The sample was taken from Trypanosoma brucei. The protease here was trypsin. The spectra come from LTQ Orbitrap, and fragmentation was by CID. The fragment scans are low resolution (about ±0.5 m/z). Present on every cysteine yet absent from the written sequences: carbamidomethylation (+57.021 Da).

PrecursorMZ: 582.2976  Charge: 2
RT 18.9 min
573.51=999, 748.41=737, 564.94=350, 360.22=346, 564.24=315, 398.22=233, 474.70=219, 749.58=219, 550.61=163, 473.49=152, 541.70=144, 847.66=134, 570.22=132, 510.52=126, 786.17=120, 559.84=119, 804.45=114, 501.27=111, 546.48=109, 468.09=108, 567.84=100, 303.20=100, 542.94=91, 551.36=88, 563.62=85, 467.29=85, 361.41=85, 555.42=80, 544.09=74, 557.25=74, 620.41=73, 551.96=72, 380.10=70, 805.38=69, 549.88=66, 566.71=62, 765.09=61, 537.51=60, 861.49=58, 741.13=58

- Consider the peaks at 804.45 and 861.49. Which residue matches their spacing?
  The step is 57.04; glycine (G) has residue mass 57.02 and matches it.

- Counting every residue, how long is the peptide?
  The peptide has 11 residues.

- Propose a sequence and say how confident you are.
  GSATVQM[Oxidation]LGQR
Probability: 99%

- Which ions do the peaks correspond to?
  303.20 y2; 360.22 y3; 361.41 y3 13C; 398.22 b5-H2O; 474.70 y8 2+; 510.52 y9 2+; 573.51 precursor-H2O 2+; 620.41 y5; 748.41 y6; 749.58 y6 13C; 804.45 b8; 805.38 b8 13C; 861.49 b9

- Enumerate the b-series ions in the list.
  b8 and b9.

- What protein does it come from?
  RNA helicase (Tb05.45E22.770, Q57Z07), residues 496 to 506.

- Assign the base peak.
  m/z 573.51 represents precursor-H2O 2+, namely the whole peptide after loss of water.